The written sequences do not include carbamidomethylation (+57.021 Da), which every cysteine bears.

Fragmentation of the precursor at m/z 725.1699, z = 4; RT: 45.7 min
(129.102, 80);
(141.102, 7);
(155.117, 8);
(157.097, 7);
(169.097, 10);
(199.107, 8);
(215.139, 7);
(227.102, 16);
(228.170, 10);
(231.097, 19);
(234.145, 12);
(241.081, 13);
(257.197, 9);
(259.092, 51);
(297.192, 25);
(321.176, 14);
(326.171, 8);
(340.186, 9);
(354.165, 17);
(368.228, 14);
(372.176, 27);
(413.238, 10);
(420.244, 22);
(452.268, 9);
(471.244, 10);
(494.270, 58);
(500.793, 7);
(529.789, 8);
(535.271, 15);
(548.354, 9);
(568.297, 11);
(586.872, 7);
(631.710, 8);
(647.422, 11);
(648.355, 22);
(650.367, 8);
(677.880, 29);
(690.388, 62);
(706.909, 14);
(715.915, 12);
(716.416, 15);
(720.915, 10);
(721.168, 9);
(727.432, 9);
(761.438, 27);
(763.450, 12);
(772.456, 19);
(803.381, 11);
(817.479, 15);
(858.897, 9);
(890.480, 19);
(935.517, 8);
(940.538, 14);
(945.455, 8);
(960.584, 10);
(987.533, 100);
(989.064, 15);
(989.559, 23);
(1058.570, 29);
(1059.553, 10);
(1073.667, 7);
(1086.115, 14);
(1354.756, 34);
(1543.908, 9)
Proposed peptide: EEIVKKPPPPTTLIPAKAPEIIDVSSK - firm
Monoisotopic mass: 2896.6525 Da
Precursor mass error: -0.7 ppm
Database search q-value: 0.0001
Neutral mass: 2896.650 Da
Stretches of unproven order: P10-L13, P15-K17, S26-K27
Assigned peaks:
129.10  y1-H2O
141.10  int PA-CO
169.10  int PA
199.11  int PT
215.14  int TL
227.10  int PE
228.17  int VK
231.10  a2
234.15  y2
241.08  b2-H2O
257.20  int KK
259.09  b2
297.19  int PAK
321.18  y3
340.19  int PEI
354.17  b3-H2O
368.23  int PAKA
372.18  b3
413.24  int PTTL
420.24  y4
452.27  b8-H2O++
471.24  b4
494.27  y9++
500.79  b9-H2O++
529.79  y10++
535.27  y5
568.30  int PEIID
648.36  y6
650.37  b12-H2O++
677.88  y13++
706.91  b13-H2O++
715.92  b13++
716.42  b13++ M+1
720.92  parent-NH3++++
721.17  parent-NH3++++ M+1
727.43  b6
761.44  y7
763.45  b14-H2O++
772.46  b14++
890.48  y8
940.54  y18++
987.53  y9
989.06  y19++
989.56  y19++ M+1
1058.57  y10
1086.12  y21++
1354.76  y13
1543.91  b14

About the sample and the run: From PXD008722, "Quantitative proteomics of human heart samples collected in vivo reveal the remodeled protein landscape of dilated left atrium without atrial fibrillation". Biological source: Homo sapiens. The sample: material: right atrium biopsy; clinical group: mitral valve regurgitation; fraction: 2. Digestion was done with trypsin. The mass spectrometer used was Q Exactive, with HCD as the fragmentation method.